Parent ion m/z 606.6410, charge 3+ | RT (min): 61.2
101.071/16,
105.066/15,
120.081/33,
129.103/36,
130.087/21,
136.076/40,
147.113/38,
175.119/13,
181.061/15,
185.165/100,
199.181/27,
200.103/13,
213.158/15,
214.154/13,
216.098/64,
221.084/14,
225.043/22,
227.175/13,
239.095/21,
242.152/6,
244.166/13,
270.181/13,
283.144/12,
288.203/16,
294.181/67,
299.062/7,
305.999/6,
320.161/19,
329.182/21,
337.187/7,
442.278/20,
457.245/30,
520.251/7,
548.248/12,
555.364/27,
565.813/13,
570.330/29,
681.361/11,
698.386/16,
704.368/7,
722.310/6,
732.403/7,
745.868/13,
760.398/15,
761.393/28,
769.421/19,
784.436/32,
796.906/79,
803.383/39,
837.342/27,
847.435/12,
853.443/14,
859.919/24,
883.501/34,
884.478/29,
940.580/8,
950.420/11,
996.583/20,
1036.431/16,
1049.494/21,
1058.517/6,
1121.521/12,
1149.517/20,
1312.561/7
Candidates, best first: {"VIDRFESSDAQLYFK": 0.99}
PTMs: none | Theoretical neutral mass: 1816.8996 Da | Matched intensity: 45% | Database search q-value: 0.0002
Ions assigned:
101.071/16 imm(Q),
105.066/15 n/a,
120.081/33 imm(F),
129.103/36 y1-H2O,
130.087/21 y1-NH3,
136.076/40 imm(Y),
147.113/38 y1,
175.119/13 n/a,
181.061/15 n/a,
185.165/100 a2,
199.181/27 n/a,
200.103/13 n/a,
213.158/15 b2,
214.154/13 n/a,
216.098/64 n/a,
221.084/14 n/a,
225.043/22 n/a,
227.175/13 n/a,
239.095/21 n/a,
242.152/6 n/a,
244.166/13 n/a,
270.181/13 n/a,
283.144/12 n/a,
288.203/16 n/a,
294.181/67 y2,
299.062/7 n/a,
305.999/6 n/a,
320.161/19 n/a,
329.182/21 n/a,
337.187/7 n/a,
442.278/20 n/a,
457.245/30 y3,
520.251/7 int. RFES,
548.248/12 int. DRFE,
555.364/27 n/a,
565.813/13 n/a,
570.330/29 y4,
681.361/11 y5-NH3,
698.386/16 y5,
704.368/7 n/a,
722.310/6 n/a,
732.403/7 a6,
745.868/13 y12++,
760.398/15 b6,
761.393/28 n/a,
769.421/19 y6,
784.436/32 n/a,
796.906/79 n/a,
803.383/39 y13++,
837.342/27 n/a,
847.435/12 b7,
853.443/14 n/a,
859.919/24 y14++,
883.501/34 n/a,
884.478/29 n/a,
940.580/8 n/a,
950.420/11 n/a,
996.583/20 n/a,
1036.431/16 n/a,
1049.494/21 b9,
1058.517/6 y9,
1121.521/12 n/a,
1149.517/20 n/a,
1312.561/7 n/a

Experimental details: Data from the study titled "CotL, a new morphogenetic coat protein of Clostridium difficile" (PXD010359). In terms of species, the sample is from Clostridioides difficile 630. Experimental condition: strain: 630; material: spores; extract: total spore proteins, urea 8 M. The sample was digested using trypsin. Fragmentation: HCD; instrument: Q Exactive HF.